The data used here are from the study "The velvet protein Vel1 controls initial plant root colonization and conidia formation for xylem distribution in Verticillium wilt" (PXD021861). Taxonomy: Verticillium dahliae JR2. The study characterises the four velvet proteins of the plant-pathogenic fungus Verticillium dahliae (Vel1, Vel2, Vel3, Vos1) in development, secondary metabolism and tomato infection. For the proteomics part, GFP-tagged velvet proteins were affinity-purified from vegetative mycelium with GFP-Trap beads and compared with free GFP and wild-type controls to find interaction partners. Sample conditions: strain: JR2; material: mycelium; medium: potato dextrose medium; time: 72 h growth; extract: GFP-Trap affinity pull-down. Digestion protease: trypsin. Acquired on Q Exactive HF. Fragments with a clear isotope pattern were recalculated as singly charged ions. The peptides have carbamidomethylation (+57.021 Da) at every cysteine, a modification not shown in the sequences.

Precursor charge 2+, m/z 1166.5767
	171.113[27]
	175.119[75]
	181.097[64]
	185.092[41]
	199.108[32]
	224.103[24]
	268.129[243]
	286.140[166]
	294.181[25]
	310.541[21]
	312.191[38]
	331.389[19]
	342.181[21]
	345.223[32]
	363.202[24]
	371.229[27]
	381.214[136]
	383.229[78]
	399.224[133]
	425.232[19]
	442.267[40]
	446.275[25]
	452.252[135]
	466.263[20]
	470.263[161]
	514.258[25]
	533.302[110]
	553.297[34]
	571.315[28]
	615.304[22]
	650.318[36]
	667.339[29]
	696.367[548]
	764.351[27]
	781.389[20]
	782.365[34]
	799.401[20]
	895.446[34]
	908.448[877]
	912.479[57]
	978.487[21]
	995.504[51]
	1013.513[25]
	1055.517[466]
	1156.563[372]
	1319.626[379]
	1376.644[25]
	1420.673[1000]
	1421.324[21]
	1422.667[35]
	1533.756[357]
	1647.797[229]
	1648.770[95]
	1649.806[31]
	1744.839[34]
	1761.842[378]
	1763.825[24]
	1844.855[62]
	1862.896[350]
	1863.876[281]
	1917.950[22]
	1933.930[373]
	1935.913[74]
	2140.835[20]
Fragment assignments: 175.119 = y1 +R, 345.223 = y3 +GI, 446.275 = y4 +T, 533.302 = y5 +S, 696.367 = y6 +Y, 908.448 = y8 +PD, 1055.517 = y9 +F, 1156.563 = y10 +T, 1319.626 = y11 +Y, 1420.673 = y12 +T, 1533.756 = y13 +L, 1647.797 = y14 +N, 1761.842 = y15 +N, 1862.896 = y16 +T, 1933.930 = y17 +A, 185.092 = b2 +SP, 286.140 = b3 +T, 399.224 = b4 +L, 470.263 = b5 +A, 571.315 = b6 +T, 799.401 = b8 +NN, 912.479 = b9 +L, 268.129 = b3-H2O, 381.214 = b4-H2O, 452.252 = b5-H2O, 553.297 = b6-H2O, 667.339 = b7-H2O, 781.389 = b8-H2O, 782.365 = b8-NH3, 895.446 = b9-NH3, 371.229 = a4, 442.267 = a5, 171.113 = internal-GI, 181.097 = internal-PT-H2O, 199.108 = internal-PT, 294.181 = internal-PTL-H2O, 312.191 = internal-PTL, 383.229 = internal-PTLA
Sequence: SPTLATNNLTYTFPDYSTGIR - almost certain, 99%
Modifications: none; Molecular formula: C104H158N26O35; Matched intensity: 87%; Bonds covered: 17 of 20; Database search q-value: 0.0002; Observed mass: 2331.139 Da